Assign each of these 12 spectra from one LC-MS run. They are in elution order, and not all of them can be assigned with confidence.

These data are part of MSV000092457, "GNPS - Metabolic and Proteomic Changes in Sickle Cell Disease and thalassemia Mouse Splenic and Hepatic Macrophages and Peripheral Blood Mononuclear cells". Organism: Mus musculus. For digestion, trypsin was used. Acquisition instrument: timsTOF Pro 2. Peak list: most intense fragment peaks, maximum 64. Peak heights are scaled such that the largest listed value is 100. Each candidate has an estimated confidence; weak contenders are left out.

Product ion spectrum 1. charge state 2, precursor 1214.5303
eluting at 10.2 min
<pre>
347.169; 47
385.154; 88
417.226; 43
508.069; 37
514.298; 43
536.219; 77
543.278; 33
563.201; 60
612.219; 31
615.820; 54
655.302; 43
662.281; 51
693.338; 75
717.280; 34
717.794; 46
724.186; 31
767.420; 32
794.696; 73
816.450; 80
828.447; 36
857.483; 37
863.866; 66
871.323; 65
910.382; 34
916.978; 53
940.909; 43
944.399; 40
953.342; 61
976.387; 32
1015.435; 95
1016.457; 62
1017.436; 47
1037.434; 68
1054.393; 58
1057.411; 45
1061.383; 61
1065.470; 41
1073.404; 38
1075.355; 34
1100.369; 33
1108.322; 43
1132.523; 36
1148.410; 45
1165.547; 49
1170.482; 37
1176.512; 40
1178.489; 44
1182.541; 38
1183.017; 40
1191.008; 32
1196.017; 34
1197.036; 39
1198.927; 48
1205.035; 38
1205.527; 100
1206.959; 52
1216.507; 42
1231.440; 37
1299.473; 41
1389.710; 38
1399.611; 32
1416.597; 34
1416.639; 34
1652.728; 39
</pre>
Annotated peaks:
662.281: y7
655.302: b6
1037.434: b10-NH3
1205.035: precursor-H2O 2+
1205.527: precursor-NH3 2+
Putative IDs:
- ETSLHSPSNTSASHSQGGGP(ox)PTSGM isolated at M+1 (15%)
- ETSLHSPSNTSASHSQGGGPP(ox)TSGM isolated at M+1 (15%)
- ETSLHSP(ox)SNTSASHSQGGGPPTSGM isolated at M+1 (10%)
- ETSLHSPSNTSASHSQGGGPPTSGM(ox) isolated at M+1 (5%)

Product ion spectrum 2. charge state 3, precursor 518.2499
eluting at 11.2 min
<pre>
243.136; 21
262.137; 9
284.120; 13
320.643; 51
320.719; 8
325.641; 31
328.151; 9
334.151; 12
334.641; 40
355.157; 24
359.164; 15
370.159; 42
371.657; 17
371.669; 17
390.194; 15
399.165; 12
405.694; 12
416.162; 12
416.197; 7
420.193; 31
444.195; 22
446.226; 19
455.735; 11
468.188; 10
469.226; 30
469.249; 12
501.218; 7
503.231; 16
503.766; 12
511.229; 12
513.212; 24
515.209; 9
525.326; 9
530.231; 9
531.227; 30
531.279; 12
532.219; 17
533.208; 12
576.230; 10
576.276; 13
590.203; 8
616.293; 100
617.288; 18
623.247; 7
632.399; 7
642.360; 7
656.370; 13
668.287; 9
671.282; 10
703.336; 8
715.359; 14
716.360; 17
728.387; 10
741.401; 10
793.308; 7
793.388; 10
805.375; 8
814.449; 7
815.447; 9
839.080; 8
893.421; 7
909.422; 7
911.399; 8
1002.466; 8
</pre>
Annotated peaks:
262.137: y2
390.194: y4
616.293: y6
715.359: y7
334.641: b6 2+
370.159: b7 2+
469.226: b9 2+
513.212: b5-H2O
325.641: b6-H2O 2+
284.120: internal PEG
355.157: internal PEGA
Putative IDs:
- M(ox)VSQS(-h2o)HAVVPEGADK (45%)
- M(ox)VS(-h2o)QSHAVVPEGADK (40%)
Species: Mus musculus

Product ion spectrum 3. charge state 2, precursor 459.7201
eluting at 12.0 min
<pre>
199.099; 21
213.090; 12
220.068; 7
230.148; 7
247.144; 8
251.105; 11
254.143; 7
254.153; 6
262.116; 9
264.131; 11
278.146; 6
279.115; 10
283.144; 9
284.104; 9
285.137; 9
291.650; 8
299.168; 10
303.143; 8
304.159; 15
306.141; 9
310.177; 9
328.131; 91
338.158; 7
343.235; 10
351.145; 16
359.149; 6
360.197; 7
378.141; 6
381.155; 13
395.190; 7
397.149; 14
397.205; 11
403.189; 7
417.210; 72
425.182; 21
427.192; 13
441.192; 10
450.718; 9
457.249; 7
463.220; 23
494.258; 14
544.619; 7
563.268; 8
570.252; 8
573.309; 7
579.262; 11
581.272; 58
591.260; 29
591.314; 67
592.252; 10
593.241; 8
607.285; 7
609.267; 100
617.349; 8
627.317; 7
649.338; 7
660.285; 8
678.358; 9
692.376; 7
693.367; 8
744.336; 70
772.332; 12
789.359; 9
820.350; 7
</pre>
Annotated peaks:
310.177: y2
397.205: y3
494.258: y4
591.314: y5
328.131: b3
425.182: b4
609.267: b6
772.332: b7
573.309: y5-H2O
264.131: b3-CH4SO
591.260: b6-H2O
581.272: a6
744.336: a7
450.718: precursor-H2O 2+
Putative IDs:
- M(ox)PT(-h2o)PPSYK (85%)
Theoretical neutral mass: 917.4317 Da
Mass error: -6.6 ppm
Species: Mus musculus

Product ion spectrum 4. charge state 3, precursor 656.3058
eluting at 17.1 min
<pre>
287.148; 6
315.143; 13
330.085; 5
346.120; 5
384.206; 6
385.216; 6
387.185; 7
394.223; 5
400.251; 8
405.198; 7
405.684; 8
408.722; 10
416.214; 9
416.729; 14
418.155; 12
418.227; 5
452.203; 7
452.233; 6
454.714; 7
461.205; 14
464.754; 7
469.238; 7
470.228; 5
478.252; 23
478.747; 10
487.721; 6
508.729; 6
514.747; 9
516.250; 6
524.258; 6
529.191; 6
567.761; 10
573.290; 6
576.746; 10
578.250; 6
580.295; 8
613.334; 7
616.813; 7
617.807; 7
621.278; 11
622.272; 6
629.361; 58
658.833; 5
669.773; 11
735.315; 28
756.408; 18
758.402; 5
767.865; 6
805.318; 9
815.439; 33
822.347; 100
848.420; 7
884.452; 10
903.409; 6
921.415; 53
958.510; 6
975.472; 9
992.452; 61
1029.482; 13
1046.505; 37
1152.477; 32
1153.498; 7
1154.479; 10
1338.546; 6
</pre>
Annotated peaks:
405.198: y3
621.278: y5
735.315: y6
822.347: y7
921.415: y8
461.205: y8 2+
992.452: y9
1152.477: y10
576.746: y10 2+
1338.546: y11
629.361: b6
815.439: b7
975.472: b8
1046.505: b9
573.290: b10 2+
616.813: b11 2+
387.185: y3-H2O
805.318: y7-NH3
903.409: y8-H2O
452.203: y8-H2O 2+
487.721: y9-H2O 2+
1029.482: b9-NH3
514.747: b9-H2O 2+
287.148: internal QW-CO
315.143: internal QW
418.155: internal WC(cam)A
Putative IDs:
- KATTVQWC(cam)AVSNSEEEK (99%)
Theoretical neutral mass: 1965.9102 Da
Mass error: -7.4 ppm
Species: Mus musculus

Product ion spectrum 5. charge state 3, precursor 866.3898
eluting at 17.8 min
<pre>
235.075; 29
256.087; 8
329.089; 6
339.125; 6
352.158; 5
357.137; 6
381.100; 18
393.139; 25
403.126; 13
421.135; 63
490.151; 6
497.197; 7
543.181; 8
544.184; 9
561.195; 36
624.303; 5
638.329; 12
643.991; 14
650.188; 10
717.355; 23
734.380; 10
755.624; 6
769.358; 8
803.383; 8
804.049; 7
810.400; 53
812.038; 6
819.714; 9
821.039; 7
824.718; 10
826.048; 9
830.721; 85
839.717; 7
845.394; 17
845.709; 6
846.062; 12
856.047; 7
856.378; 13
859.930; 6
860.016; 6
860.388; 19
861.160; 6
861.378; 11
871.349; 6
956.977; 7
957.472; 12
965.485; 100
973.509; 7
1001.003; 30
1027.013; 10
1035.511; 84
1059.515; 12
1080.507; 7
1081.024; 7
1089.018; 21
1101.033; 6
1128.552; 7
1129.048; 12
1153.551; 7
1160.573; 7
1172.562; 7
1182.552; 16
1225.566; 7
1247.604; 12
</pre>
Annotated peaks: nothing assigned
Putative IDs: none found

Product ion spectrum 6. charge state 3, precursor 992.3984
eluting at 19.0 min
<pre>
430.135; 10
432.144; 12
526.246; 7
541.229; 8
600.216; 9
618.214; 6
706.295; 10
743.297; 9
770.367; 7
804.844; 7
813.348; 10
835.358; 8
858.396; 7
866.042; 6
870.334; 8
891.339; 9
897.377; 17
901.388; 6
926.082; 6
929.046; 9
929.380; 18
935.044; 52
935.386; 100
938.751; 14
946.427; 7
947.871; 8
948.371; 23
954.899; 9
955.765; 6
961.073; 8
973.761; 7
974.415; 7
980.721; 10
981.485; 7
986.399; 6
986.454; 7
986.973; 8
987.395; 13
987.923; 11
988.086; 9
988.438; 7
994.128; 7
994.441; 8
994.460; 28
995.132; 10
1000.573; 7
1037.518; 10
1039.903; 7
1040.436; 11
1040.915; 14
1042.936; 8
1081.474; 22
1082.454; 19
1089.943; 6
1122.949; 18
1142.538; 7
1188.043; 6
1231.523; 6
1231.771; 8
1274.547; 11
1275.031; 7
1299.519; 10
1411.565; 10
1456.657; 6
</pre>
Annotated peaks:
526.246: y4
743.297: y6
897.377: y8
1081.474: y10
541.229: y10 2+
1411.565: y14
706.295: y14 2+
1042.936: y19 2+
1122.949: y20 2+
935.044: y25 3+
430.135: b4
618.214: b6
891.339: b8
947.871: b17 2+
1039.903: b19 2+
600.216: b6-H2O
987.395: b18-H2O 2+
986.399: precursor-H2O 3+
935.386: y25 3+ isotope
Putative IDs:
- GDPC(cam)STIC(cam)C(cam)REDLN(deam)GASPSPGGC(cam)YDTK (85%)
Theoretical neutral mass: 2974.1838 Da
Mass error: -3.5 ppm
Species: Mus musculus

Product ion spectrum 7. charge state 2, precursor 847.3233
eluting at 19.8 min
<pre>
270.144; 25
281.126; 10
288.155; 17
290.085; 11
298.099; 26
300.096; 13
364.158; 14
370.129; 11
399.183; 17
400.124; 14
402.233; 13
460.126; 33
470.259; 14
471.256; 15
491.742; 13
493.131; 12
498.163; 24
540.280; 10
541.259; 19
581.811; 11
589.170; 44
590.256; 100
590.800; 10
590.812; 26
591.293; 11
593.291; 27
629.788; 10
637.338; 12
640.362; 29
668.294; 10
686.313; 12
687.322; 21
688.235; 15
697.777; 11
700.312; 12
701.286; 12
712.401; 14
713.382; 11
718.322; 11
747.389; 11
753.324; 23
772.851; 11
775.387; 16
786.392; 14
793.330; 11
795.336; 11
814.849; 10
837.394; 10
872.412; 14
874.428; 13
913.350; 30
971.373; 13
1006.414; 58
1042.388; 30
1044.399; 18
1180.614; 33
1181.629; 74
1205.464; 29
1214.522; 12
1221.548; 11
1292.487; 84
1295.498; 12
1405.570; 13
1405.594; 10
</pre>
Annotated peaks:
364.158: y3
590.256: y5
718.322: y6
1006.414: y8
697.777: y11 2+
300.096: b3
460.126: b4
589.170: b5
688.235: b6
700.312: y6-H2O
701.286: y6-NH3
Putative IDs:
- C(pyrocam)GVC(cam)EVC(cam)QQPEC(cam)GK (70%)

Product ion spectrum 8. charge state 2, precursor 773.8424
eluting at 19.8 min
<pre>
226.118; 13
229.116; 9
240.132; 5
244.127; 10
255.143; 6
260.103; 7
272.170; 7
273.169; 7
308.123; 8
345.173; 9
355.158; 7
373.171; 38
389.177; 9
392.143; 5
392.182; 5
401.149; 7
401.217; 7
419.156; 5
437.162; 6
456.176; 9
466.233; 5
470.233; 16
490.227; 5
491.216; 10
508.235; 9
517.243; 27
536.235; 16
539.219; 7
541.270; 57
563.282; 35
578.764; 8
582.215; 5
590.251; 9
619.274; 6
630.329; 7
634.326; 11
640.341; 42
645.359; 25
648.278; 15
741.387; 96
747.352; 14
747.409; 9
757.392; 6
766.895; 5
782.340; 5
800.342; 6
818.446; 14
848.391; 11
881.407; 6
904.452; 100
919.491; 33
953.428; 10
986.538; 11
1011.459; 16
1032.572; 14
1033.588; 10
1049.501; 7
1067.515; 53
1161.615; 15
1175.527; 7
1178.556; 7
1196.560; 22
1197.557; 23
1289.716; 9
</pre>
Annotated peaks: nothing assigned
Putative IDs: unidentified

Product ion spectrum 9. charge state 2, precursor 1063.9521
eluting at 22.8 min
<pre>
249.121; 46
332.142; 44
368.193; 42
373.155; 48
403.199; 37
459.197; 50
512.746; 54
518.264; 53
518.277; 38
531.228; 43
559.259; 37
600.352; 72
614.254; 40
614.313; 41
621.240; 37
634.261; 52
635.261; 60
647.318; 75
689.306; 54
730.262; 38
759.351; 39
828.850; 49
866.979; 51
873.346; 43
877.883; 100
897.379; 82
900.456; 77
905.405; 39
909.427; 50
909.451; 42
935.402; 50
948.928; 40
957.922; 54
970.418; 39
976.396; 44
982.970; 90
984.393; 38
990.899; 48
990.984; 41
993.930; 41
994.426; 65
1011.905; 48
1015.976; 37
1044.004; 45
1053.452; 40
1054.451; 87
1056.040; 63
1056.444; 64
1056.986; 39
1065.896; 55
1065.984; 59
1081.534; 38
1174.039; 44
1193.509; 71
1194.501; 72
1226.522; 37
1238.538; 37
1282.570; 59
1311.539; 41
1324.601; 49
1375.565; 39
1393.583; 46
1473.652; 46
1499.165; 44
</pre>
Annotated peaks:
518.277: y4
647.318: y5
1193.509: y11
1393.583: y13
970.418: y18 2+
373.155: b3
634.261: b5
873.346: b16 2+
1375.565: y13-H2O
1054.451: precursor-H2O 2+
635.261: b5 isotope
Putative IDs:
- WADNFVAEGC(cam)GGSQEHSFK isolated at M+1 (85%)
Theoretical neutral mass: 2124.8960 Da
Species: Mus musculus

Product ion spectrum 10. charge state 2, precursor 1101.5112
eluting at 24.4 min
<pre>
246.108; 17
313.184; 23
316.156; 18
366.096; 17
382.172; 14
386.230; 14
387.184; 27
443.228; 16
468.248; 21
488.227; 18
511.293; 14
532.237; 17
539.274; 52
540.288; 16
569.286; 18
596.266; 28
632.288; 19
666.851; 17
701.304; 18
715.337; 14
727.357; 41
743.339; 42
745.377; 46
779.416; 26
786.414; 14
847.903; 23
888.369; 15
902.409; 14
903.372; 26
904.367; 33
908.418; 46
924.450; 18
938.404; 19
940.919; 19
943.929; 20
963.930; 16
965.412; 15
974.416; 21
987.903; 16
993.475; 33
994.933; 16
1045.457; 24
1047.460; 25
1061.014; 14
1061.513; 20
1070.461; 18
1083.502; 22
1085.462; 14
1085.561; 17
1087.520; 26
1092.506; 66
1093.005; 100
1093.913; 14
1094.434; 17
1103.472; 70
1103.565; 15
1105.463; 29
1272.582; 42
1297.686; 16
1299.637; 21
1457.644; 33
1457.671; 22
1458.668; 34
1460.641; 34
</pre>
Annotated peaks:
468.248: y4
539.274: y5
743.339: y7
903.372: y8
974.416: y9
1045.457: y10
1272.582: y13
1457.644: y15
908.418: y19 2+
943.929: y20 2+
993.475: y21 2+
316.156: b3
387.184: b4
488.227: b5
632.288: b7
745.377: b8
1299.637: b15
727.357: b8-H2O
1092.506: precursor-H2O 2+
1093.005: precursor-NH3 2+
246.108: internal TGS
313.184: internal LGAA
Putative IDs:
- TDVATGSLGQGLGAAC(cam)GM(ox)AYTGK (99%)
Theoretical neutral mass: 2201.0093 Da
Mass error: -0.6 ppm
Species: Mus musculus

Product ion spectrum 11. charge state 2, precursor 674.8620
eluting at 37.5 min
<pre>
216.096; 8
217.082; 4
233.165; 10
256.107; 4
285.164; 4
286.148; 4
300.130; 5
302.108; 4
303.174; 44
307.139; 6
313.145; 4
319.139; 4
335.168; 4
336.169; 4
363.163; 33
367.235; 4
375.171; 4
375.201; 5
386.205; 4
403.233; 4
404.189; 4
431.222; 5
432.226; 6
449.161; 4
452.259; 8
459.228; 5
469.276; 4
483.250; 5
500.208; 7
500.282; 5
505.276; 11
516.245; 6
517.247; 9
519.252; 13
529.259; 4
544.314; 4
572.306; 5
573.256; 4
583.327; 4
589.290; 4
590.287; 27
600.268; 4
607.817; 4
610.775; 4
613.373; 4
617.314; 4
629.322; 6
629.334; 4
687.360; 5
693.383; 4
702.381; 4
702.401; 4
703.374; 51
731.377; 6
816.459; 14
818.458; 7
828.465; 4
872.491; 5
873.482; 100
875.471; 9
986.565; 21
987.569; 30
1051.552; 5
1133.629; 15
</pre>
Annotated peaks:
303.174: y2
519.252: y4
590.287: y5
703.374: y6
816.459: y7
873.482: y8
986.565: y9
1133.629: y10
216.096: b2
363.163: b3
286.148: y2-NH3
573.256: y5-NH3
459.228: b4-NH3
516.245: b5-NH3
629.334: b6-NH3
335.168: a3
217.082: internal TN(deam)
375.201: internal NFL
432.226: internal NFLG
Putative IDs:
- TNFLGLLATN(deam)QR (98%)
Theoretical neutral mass: 1347.7147 Da
Mass error: -3.9 ppm
Species: Mus musculus

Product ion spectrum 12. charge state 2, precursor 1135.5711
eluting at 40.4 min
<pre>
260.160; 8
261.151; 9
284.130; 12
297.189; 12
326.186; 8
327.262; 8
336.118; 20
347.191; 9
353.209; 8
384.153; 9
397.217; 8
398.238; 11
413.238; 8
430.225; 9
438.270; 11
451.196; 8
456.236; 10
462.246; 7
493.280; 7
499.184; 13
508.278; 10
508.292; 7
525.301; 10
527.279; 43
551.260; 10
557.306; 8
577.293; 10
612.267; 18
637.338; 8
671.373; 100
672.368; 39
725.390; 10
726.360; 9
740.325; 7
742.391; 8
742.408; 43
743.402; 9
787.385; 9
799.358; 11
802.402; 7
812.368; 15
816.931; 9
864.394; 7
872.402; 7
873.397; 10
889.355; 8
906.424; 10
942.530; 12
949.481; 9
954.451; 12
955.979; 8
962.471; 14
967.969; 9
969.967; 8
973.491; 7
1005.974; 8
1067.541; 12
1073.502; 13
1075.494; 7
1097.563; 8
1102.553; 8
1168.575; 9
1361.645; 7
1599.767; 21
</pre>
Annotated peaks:
347.191: y3
671.373: y6
742.408: y7
942.530: y9
1102.553: y10
398.238: b4
527.279: b5
954.451: b10
1067.541: b11
1168.575: b12
1599.767: b16
725.390: y7-NH3
438.270: internal PNIL
525.301: internal PNILS
Putative IDs:
- ALNVEPDGTGLTC(cam)SLAPNILSQ (90%)
Theoretical neutral mass: 2269.1260 Da
Mass error: +0.7 ppm
Species: Mus musculus